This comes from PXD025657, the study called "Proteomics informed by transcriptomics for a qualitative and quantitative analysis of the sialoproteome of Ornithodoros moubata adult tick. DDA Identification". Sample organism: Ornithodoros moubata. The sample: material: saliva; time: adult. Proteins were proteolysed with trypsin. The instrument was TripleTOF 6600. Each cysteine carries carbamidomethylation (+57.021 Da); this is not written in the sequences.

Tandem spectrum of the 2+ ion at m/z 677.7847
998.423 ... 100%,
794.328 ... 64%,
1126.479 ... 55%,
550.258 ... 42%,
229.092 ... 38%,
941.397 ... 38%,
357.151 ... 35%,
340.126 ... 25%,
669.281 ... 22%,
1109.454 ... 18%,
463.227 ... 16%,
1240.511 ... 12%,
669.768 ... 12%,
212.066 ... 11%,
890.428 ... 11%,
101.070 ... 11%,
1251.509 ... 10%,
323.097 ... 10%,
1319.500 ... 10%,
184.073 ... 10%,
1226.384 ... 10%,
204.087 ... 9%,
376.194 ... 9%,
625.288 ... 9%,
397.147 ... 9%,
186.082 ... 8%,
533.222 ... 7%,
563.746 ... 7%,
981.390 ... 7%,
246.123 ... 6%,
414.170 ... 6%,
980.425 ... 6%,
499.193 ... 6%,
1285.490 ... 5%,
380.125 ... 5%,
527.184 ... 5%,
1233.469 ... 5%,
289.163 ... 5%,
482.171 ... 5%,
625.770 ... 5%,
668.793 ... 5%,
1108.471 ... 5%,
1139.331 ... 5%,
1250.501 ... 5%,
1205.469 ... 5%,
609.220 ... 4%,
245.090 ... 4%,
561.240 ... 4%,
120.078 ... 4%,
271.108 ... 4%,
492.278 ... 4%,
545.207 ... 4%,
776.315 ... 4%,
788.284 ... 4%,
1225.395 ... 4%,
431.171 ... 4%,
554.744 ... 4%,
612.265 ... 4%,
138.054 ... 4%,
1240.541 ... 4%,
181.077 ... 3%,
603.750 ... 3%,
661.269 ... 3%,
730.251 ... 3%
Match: NNQGFDESSSNR
Match confidence: 99%
Calculated monoisotopic mass: 1353.5545 Da
Precursor error: +0.2 ppm
Cleavages seen: 9 of 11
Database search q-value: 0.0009
Protein match: Glycine proline-rich secreted protein (A0A1Z5LA48)
Protein positions: 80-91
Taxon: Ornithodoros moubata
Measured neutral mass: 1353.555 Da
Labelled peaks: 101.070 = imm Q, 120.078 = imm F, 212.066 = b(2)-NH3, 229.092 = b(2), 289.163 = y(2), 340.126 = b(3)-NH3, 357.151 = b(3), 376.194 = y(3), 397.147 = b(4)-NH3, 414.170 = b(4), 463.227 = y(4), 533.222 = y(5)-NH3, 550.258 = y(5), 554.744 = y(10)-H2O^2+, 561.240 = b(5), 563.746 = y(10)^2+, 669.281 = parent-NH3^2+, 776.315 = y(7)-H2O, 788.284 = b(7)-NH3, 794.328 = y(7), 941.397 = y(8), 980.425 = y(9)-H2O, 981.390 = y(9)-NH3, 998.423 = y(9), 1108.471 = y(10)-H2O, 1109.454 = y(10)-NH3, 1126.479 = y(10), 1240.511 = y(11)